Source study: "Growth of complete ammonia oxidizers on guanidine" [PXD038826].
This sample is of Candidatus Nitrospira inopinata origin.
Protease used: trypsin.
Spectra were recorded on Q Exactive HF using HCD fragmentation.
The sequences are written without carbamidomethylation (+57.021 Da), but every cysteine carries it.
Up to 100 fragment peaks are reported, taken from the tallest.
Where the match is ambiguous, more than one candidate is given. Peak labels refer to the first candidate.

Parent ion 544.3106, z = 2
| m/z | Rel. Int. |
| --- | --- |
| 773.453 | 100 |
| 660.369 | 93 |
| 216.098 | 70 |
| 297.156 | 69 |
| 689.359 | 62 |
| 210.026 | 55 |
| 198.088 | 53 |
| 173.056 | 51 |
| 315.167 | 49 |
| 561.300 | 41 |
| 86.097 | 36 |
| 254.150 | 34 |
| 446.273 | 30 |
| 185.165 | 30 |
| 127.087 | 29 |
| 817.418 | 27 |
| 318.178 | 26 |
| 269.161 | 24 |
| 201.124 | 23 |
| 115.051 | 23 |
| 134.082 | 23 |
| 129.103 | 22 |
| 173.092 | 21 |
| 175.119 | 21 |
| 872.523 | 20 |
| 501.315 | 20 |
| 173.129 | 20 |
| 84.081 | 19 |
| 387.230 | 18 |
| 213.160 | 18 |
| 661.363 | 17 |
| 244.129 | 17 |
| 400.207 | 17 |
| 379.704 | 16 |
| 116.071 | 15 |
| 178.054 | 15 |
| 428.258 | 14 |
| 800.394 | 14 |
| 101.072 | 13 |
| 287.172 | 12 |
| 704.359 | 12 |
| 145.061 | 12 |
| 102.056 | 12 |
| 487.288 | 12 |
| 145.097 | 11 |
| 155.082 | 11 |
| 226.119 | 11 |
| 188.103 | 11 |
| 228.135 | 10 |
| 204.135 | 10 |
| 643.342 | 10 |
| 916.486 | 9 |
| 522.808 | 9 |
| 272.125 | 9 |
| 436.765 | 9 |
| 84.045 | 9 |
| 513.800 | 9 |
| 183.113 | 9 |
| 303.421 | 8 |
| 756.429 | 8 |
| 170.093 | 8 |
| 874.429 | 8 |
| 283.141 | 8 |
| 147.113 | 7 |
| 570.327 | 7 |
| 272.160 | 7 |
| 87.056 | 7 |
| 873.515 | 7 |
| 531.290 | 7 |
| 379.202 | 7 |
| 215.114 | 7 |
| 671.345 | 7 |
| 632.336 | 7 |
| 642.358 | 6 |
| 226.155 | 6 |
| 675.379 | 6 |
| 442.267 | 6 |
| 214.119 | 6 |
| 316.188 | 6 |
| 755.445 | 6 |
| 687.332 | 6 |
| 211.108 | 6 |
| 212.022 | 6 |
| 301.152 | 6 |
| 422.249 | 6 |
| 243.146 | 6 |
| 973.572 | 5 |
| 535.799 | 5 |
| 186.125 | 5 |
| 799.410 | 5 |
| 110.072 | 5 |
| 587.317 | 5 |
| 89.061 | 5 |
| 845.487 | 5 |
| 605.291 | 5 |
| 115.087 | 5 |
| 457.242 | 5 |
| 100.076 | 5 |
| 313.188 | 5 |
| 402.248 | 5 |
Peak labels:
y1 +K: 147.11
y2 +G: 204.14
y3 +N: 318.18
y4 +K: 446.27
y5 +D: 561.30
y6 +V: 660.37
y7 +I: 773.45
y7++: 387.23
y8 +V: 872.52
y8++: 436.77
y9 +T: 973.57
y9++: 487.29
b1 +[Carbamyl]-A: 115.05
b2 +T: 216.10
b3 +V: 315.17
y1-H2O: 129.10
y2-H2O: 186.13
y3-NH3: 301.15
y6-NH3: 643.34
y7-H2O: 755.45
y7-NH3: 756.43
b2-H2O: 198.09
b3-H2O: 297.16
a1: 87.06
a2: 188.10
a3: 287.17
precursor-NH3++: 535.80
internal TV-CO: 173.13
internal TV-H2O: 183.11
internal VI-CO: 185.17
internal TV: 201.12
internal VI: 213.16
internal KN: 243.15
internal DK: 244.13
internal VDKN: 457.24
Imm-K-NH3: 84.08
Imm-L/I: 86.10
Hits:
1. [Carbamyl]-ATVIVDKNGK (0.90)
Mods: carbamylation on the N-terminus
Formula: C46H82N14O16
Monoisotopic mass: 1086.6033 Da
Error: +3.1 ppm
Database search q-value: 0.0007
From protein: Peroxiredoxin (NITINOP_0519, A0A0S4KMA8)
Protein's organism: Candidatus Nitrospira
Measured neutral mass: 1086.607 Da
Order not fixed by the main ion series: none